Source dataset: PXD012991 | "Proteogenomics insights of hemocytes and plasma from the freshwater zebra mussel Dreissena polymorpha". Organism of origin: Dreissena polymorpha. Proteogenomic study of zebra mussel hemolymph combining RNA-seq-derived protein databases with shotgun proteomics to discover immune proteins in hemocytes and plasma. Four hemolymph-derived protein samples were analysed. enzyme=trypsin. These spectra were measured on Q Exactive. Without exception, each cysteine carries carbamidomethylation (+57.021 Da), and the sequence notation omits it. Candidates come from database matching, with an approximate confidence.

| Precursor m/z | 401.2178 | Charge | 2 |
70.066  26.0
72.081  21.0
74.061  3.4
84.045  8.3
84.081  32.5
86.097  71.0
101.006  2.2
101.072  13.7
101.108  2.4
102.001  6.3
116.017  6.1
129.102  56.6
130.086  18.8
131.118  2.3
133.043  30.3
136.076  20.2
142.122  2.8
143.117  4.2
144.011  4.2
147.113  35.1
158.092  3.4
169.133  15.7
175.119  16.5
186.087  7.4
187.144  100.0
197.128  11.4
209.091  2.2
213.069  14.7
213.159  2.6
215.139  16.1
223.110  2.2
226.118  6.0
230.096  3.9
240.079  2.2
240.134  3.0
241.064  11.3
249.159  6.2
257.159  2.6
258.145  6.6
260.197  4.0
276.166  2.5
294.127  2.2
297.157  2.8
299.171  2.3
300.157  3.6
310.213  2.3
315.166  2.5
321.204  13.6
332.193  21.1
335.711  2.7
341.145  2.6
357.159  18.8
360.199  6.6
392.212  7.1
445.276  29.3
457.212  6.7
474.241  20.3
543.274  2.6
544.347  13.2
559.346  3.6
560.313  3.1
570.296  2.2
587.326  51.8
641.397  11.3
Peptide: CPVLGQK - confident
Calculated mass: 800.4215 Da | Precursor error: -0.5 ppm | Intensity explained: 54% | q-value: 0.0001 | Species: Dreissena polymorpha | Neutral mass: 800.421 Da
Assignments:
| m/z | ion |
|---|---|
| 70.066 | immonium P |
| 72.081 | immonium V |
| 84.045 | immonium Q-NH3 |
| 84.081 | immonium K-NH3 |
| 86.097 | immonium L/I |
| 101.072 | immonium Q |
| 101.108 | immonium K |
| 129.102 | y(1)-H2O |
| 130.086 | y(1)-NH3 |
| 133.043 | a(1) |
| 147.113 | y(1) |
| 230.096 | a(2) |
| 240.079 | b(2)-H2O |
| 257.159 | y(2)-H2O |
| 258.145 | y(2)-NH3 |
| 299.171 | LGQ internal |
| 310.213 | PVL internal |
| 315.166 | y(3)-NH3 |
| 321.204 | y(6)++ |
| 332.193 | y(3) |
| 357.159 | b(3) |
| 392.212 | precursor-H2O++ |
| 445.276 | y(4) |
| 544.347 | y(5) |
| 641.397 | y(6) |